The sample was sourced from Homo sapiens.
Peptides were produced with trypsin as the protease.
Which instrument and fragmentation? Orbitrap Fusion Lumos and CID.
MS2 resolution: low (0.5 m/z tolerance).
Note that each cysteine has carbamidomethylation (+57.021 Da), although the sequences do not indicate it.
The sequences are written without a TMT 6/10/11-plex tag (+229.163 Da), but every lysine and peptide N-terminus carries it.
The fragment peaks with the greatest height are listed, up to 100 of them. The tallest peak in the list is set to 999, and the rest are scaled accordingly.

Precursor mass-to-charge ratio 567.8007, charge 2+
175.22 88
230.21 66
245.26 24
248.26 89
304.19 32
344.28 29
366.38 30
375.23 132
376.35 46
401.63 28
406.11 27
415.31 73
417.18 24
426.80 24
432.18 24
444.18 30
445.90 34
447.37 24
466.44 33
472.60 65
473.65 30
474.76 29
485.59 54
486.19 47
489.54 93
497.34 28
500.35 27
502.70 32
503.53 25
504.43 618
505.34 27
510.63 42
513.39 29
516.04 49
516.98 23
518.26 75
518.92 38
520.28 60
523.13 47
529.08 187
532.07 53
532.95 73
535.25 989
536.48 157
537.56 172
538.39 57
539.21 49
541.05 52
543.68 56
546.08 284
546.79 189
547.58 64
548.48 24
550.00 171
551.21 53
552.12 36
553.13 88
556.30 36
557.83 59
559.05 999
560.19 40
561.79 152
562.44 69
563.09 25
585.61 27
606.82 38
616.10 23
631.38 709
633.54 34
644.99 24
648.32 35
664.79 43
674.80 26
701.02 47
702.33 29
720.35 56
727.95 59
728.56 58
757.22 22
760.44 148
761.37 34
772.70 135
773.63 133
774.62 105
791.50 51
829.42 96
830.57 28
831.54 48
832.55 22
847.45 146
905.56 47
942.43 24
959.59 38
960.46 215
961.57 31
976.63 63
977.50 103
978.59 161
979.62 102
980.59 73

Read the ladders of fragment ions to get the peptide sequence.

The 2+ precursor at m/z 567.8007 corresponds to a neutral mass of 1133.587 Da.

y series, read from the C-terminus, beginning at water plus a proton (19.018):
y1 175.22: +156.20 = R
y3 375.23: +200.01 = perhaps A + E, or L/I + S, or T + V (order unknown)
y4 504.43: +129.20 = E
y6 720.35: +215.92 = perhaps D + T, or E + S (order unknown)
y7 791.50: +71.15 = A
How far from the last y ion to MH+? 343.09 = N with the terminal +229.16

b series (read from the N-terminus; start 1.007, a proton):
b1 344.28: +343.27 = N with the terminal +229.16
b2 415.31: +71.03 = A
b4 631.38: +216.07 = perhaps D + T, or E + S (order unknown)
b5 760.44: +129.06 = E
b6 847.45: +87.01 = S
b7 960.46: +113.01 = L/I
Gap between the last b ion and the whole peptide (MH+, less water): 156.12 = R

That gives NA<216.07>ESLR; these steps do not settle the rest. Any L could be I.

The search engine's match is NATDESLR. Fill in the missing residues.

TD accounts for the 216.07 gap (calc. 216.075).
Peptide mass: 1133.588 Da (calculated).

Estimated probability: 98%
Interpreted peaks: y1+ 175.22, y3+ 375.23, y4+ 504.43, y6+ 720.35, y7+ 791.50, b1+ 344.28, b2+ 415.31, b4+ 631.38, b5+ 760.44, b6+ 847.45, b7+ 960.46, b6-H2O+ 829.42, b7-H2O+ 942.43, precursor-H2O++ 559.05, y3+ 13C 376.35, y4+ 13C 505.34, b5+ 13C 761.37, b6-H2O+ 13C 830.57, b7+ 13C 961.57